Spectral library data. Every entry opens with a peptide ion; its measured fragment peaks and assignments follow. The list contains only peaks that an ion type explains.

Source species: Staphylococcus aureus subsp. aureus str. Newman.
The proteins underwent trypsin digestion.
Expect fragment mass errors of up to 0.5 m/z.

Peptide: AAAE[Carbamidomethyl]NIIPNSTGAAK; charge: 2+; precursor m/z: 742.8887
* 372.1=58 <a(4)>
* 382.2=56 <b(4)-H2O>
* 447.3=78 <y(5)>
* 497.2=174 <b(5)-NH3>
* 610.3=325 <b(6)-NH3>
* 627.3=386 <b(6)>
* 636.5=81 <y(12) 2+>
* 648.4=124 <y(7)>
* 672.1=142 <y(13) 2+>
* 707.4=138 <y(14) 2+>
* 723.4=655 <b(7)-NH3>
* 727.5=144 <y(8)-H2O>
* 858.5=1000 <y(9)>
* 859.6=46 <y(9) M+1>
* 971.7=223 <y(10)>
* 1085.7=310 <y(11)>
Conf.: 0.85

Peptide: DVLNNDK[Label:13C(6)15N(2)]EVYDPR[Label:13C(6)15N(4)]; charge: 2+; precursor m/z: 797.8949
* 264.2=22 <y(2)-H2O>
* 282.2=312 <y(2)>
* 625.6=22 <y(10)-H2O 2+>
* 659.5=19 <y(5)>
* 690.9=21 <y(11) 2+>
* 740.6=39 <y(12) 2+>
* 779.7=109 <a(7)>
* 788.7=55 <y(6)>
* 936.7=14 <b(8)>
* 1035.7=26 <b(9)>
* 1198.7=30 <b(10)>
* 1295.8=29 <b(11)-H2O>
* 1296.8=64 <b(11)-NH3>
* 1297.7=14 <b(11)-NH3 M+1>
* 1313.8=1000 <b(11)>
* 1314.8=110 <b(11) M+1>
Conf.: 0.99

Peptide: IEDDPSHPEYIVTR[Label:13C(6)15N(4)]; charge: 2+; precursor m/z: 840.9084
* 480.2=62 <y(4)-H2O>
* 498.3=189 <y(4)>
* 512.9=106 <y(8) 2+>
* 595.8=60 <y(10)-H2O 2+>
* 604.8=448 <y(10) 2+>
* 661.6=146 <y(5)>
* 662.4=176 <y(11) 2+>
* 698.5=591 <b(12) 2+>
* 720.1=143 <y(12) 2+>
* 766.5=138 <a(7)>
* 794.4=359 <b(7)>
* 832.1=158 <parent-H2O 2+>
* 887.5=1000 <y(7)>
* 888.6=203 <y(7) M+1>
* 1020.6=71 <b(9)>
* 1024.6=117 <y(8)>
* 1111.8=60 <y(9)>
* 1208.8=194 <y(10)>
* 1395.8=319 <b(12)>
* 1396.8=182 <b(12) M+1>
Conf.: 0.99

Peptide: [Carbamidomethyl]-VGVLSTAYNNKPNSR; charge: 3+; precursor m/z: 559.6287
* 214.1=124 <b(2)>
* 244.1=28 <y(2)-H2O>
* 313.1=132 <b(3)>
* 343.2=81 <b(7) 2+>
* 426.3=52 <b(4)>
* 473.3=40 <y(4)>
* 496.8=44 <y(8) 2+>
* 626.5=618 <y(11) 2+>
* 683.0=1000 <y(12) 2+>
* 732.6=711 <y(13) 2+>
* 761.1=735 <y(14) 2+>
Conf.: 0.85